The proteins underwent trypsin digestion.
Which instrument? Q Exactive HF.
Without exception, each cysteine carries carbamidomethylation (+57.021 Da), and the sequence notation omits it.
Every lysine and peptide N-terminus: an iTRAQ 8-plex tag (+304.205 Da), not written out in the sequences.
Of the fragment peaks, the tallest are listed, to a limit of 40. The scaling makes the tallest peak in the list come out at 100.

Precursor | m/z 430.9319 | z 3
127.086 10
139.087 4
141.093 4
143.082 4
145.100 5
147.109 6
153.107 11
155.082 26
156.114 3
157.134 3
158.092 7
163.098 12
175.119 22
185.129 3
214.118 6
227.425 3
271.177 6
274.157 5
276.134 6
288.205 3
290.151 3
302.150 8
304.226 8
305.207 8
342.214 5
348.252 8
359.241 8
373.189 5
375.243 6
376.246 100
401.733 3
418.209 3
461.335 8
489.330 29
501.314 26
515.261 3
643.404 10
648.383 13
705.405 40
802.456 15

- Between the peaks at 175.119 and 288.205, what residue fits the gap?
  The residue mass of leucine or isoleucine (L/I) is 113.084, which matches the gap of 113.086.

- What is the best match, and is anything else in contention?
  ALPGFAAALR (99%)

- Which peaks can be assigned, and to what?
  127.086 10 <PG-CO internal>
139.087 4 <?>
141.093 4 <?>
143.082 4 <AA internal>
145.100 5 <?>
147.109 6 <?>
153.107 11 <?>
155.082 26 <PG internal>
156.114 3 <?>
157.134 3 <AL-CO internal>
158.092 7 <y1-NH3>
163.098 12 <?>
175.119 22 <y1>
185.129 3 <AL internal>
214.118 6 <AAA internal>
227.425 3 <?>
271.177 6 <y2-NH3>
274.157 5 <?>
276.134 6 <GFA internal>
288.205 3 <y2>
290.151 3 <FAA internal>
302.150 8 <PGF internal>
304.226 8 <?>
305.207 8 <?>
342.214 5 <y3-NH3>
348.252 8 <a1>
359.241 8 <y3>
373.189 5 <PGFA internal>
375.243 6 <?>
376.246 100 <b1>
401.733 3 <y8(2+)>
418.209 3 <?>
461.335 8 <a2>
489.330 29 <b2>
501.314 26 <y5>
515.261 3 <PGFAAA internal>
643.404 10 <b4>
648.383 13 <y6>
705.405 40 <y7>
802.456 15 <y8>

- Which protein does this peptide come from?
  Phosphopantothenate--cysteine ligase (PPCS, A0A452FQX0), residues 124 to 133 (not unique: other genes encoding it, 2).